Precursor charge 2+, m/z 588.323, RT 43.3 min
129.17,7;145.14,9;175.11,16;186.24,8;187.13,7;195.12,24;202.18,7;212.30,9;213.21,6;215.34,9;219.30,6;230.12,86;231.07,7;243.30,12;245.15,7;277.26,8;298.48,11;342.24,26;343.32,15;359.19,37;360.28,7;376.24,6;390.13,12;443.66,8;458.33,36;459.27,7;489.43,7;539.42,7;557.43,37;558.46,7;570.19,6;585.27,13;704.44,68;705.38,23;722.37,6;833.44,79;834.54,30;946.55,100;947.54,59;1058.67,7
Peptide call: TQLEFVVPSR 0.99
Modified residues: none; Molecular formula: C53H86N14O16; Theoretical neutral mass: 1174.6346 Da; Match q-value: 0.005; Measured neutral mass: 1174.631 Da; Order not shown by the fragments: T1-Q2, P8-S9
Peak labels: 946.55 [y8]; 230.12 [b2]; 833.44 [y7]; 704.44 [y6]; 947.54 [y8 M+1]; 359.19 [y3]; 557.43 [y5]; 458.33 [y4]; 834.54 [y7 M+1]; 342.24 [y3-17]; 705.38 [y6 M+1]; 175.11 [y1]; 360.28 [y3 M+1]; 245.15 [y2-17]; 558.46 [y5 M+1]; 459.27 [y4 M+1]; 539.42 [y5-18]; 202.18 [a2]

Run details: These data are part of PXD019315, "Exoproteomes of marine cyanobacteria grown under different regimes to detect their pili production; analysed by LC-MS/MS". Biological source: Synechococcus sp. Recorded for this sample: strain: WH7803; genotype: wild type; medium: ASW medium. The proteins underwent trypsin digestion. Fragmentation by HCD; spectra measured on Orbitrap Fusion. Fragment m/z values are accurate only to about 0.5.